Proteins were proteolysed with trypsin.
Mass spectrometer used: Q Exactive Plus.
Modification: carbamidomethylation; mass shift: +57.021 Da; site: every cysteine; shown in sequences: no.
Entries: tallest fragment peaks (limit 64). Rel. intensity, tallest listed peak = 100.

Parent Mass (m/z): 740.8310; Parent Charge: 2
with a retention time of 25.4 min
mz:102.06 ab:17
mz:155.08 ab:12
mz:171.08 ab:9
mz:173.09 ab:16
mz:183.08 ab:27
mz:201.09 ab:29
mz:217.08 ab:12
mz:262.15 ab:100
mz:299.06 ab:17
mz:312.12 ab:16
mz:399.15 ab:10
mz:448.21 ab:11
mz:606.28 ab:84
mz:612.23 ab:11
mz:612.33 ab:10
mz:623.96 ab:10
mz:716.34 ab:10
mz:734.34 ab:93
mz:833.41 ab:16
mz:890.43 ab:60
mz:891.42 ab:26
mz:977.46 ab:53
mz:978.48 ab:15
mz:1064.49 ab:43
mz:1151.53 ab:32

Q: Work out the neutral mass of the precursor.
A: Result 1479.647 Da; calc: (m/z − 1.00728) × 2.

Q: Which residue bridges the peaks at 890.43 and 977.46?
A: The gap amounts to 87.03; the matching residue is serine (S) at residue mass 87.03.

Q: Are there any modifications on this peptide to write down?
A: None.

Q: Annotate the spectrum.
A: y2 (262.15), y4 (448.21), y6 (606.28), y7 (734.34), y8 (833.41), y9 (890.43), y10 (977.46), y11 (1064.49), y12 (1151.53), b2 (201.09), b2-18 (183.08), b3-18 (312.12), b4-18 (399.15), a1 (102.06), a2 (173.09), int ES (217.08)

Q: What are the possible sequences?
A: EAESSSGVQGTADSR [99%]

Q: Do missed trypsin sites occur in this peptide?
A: Missed cleavages: none.

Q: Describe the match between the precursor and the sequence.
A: Error +2.5 ppm vs. calculated m/z 740.8291.